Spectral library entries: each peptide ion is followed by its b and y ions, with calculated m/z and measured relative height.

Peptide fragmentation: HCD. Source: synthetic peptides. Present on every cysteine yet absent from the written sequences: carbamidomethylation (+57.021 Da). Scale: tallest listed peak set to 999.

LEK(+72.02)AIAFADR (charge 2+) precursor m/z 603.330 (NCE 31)
175.119  505 (y1);
243.134  204 (b2);
290.146  57 (y2);
290.148  57 (y5++);
346.690  9 (y6++);
361.183  136 (y3);
443.250  410 (b3);
482.267  85 (y8++);
508.251  297 (y4);
514.287  139 (b4);
546.788  7 (y9++);
579.289  772 (y5);
627.371  20 (b5);
692.373  770 (y6);
698.408  10 (b6);
763.410  999 (y7);
845.477  8 (b7);
916.514  6 (b8);
963.526  555 (y8);
1092.568  66 (y9)

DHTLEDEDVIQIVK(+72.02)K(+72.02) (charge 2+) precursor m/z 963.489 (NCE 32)
110.071  72 (Imm-H);
219.134  273 (y1);
253.093  51 (b2);
354.141  14 (b3);
419.250  999 (y2);
467.225  27 (b4);
518.318  107 (y3);
527.720  18 (b9++);
584.262  55 (b10++);
596.267  90 (b5);
608.345  6 (y9++);
631.403  7 (y4);
648.291  108 (b11++);
711.294  37 (b6);
759.461  7 (y5);
840.337  58 (b7);
872.545  6 (y6);
955.364  130 (b8);
971.614  3 (y7);
1054.432  351 (b9);
1167.516  123 (b10);
1295.575  150 (b11);
1408.659  112 (b12);
1507.728  73 (b13)

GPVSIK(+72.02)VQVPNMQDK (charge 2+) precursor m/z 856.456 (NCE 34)
147.113  51 (y1);
155.081  287 (b2);
254.150  104 (b3);
262.140  48 (y2);
341.182  91 (b4);
390.198  70 (y3);
454.266  59 (b5);
521.239  90 (y4);
635.282  54 (y5);
654.382  23 (b6);
732.334  999 (y6);
753.451  22 (b7);
831.403  188 (y7);
881.509  23 (b8);
959.461  113 (y8);
980.578  14 (b9);
1058.530  208 (y9);
1258.646  179 (y10);
1371.730  42 (y11);
1458.762  59 (y12);
1557.830  11 (y13)

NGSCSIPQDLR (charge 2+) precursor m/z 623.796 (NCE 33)
172.072  89 (b2);
175.119  279 (y1);
259.104  9 (b3);
288.203  120 (y2);
403.230  24 (y3);
414.732  25 (y7++);
628.341  530 (y5);
741.425  999 (y6);
828.457  199 (y7);
1075.520  68 (y9)

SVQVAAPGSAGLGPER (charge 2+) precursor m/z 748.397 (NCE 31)
175.119  111 (y1);
187.108  2 (b2);
304.162  21 (y2);
315.166  999 (b3);
414.235  286 (b4);
422.220  3 (y9++);
485.272  117 (b5);
541.783  30 (y12++);
556.309  37 (b6);
571.320  14 (y5);
653.362  9 (b7);
710.383  6 (b8);
868.452  6 (b10);
925.474  9 (b11);
940.485  163 (y10);
1011.522  205 (y11);
1082.559  295 (y12);
1181.627  43 (y13);
1192.632  3 (b14)

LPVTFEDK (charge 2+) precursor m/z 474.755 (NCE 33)
147.113  303 (y1);
211.144  175 (b2);
262.140  339 (y2);
310.213  26 (b3);
391.182  126 (y3);
411.260  28 (b4);
418.213  577 (y7++);
538.251  189 (y4);
639.298  999 (y5);
738.367  600 (y6);
835.420  396 (y7)

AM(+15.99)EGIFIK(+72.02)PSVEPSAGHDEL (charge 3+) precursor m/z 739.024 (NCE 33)
132.102  18 (y1);
219.080  152 (b2);
348.122  81 (b3);
405.144  133 (b4);
513.230  154 (y4);
518.228  221 (b5);
570.252  148 (y5);
619.288  99 (y12++);
631.328  26 (b11++);
641.289  159 (y6);
665.296  291 (b6);
719.346  93 (y13++);
728.321  160 (y7);
778.380  235 (b7);
825.374  999 (y8);
954.416  121 (y9);
978.496  67 (b8);
1053.485  87 (y10);
1140.517  130 (y11);
1237.570  654 (y12)

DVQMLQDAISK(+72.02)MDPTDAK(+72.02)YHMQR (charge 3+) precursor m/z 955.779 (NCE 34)
175.119  225 (y1);
215.103  340 (b2);
303.178  85 (y2);
343.161  979 (b3);
434.218  195 (y3);
474.202  217 (b4);
571.277  314 (y4);
587.286  84 (b5);
659.814  205 (y10++);
734.340  246 (y5);
882.906  89 (y13++);
901.408  60 (b8);
926.422  154 (y14++);
1005.493  391 (y7);
1120.520  97 (y8);
1221.568  72 (y9);
1318.621  999 (y10);
1433.648  260 (y11);
1564.688  187 (y12);
1851.836  45 (y14)